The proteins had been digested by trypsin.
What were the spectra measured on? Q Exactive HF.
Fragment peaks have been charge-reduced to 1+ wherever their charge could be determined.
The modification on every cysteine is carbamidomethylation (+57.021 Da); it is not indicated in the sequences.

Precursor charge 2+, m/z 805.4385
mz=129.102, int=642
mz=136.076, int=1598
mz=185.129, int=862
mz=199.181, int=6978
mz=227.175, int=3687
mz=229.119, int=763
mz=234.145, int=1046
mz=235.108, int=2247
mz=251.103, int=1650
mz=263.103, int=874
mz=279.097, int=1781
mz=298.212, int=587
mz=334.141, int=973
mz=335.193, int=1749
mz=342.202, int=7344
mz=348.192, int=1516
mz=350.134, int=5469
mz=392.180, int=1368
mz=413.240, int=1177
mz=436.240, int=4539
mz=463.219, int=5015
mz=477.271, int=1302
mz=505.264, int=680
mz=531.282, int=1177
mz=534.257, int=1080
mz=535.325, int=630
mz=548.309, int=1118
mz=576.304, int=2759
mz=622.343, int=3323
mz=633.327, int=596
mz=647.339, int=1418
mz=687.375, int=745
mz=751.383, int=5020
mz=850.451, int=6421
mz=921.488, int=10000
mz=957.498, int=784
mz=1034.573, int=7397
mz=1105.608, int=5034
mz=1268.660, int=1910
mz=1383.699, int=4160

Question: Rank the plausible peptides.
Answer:
- LLDYALAVESVTTSK - 0.99

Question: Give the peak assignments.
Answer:
- 129.10: y1-H2O
- 136.08: Imm-Y
- 185.13: internal-AL
- 199.18: a2
- 227.18: b2
- 229.12: internal-LD
- 234.15: y2
- 235.11: internal-YA
- 251.10: internal-DY-CO
- 279.10: internal-DY
- 335.19: y3
- 342.20: b3
- 348.19: internal-YAL
- 350.13: internal-DYA
- 392.18: internal-LDY
- 413.24: internal-LAVE
- 436.24: y4
- 463.22: internal-LDYA
- 477.27: a4
- 505.26: b4
- 548.31: a5
- 576.30: b5
- 622.34: y6
- 751.38: y7
- 850.45: y8
- 921.49: y9
- 1034.57: y10
- 1105.61: y11
- 1383.70: y13

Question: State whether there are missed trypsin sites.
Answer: The peptide contains none.

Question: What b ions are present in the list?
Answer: b2, b3, b4 and b5.

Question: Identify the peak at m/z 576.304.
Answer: The peak at m/z 576.304 is assigned to b5, which represents the first 5 residues (LLDYA), charge 1+.

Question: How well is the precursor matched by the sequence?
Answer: From the calculated m/z, 805.4378, an error of +0.9 ppm follows.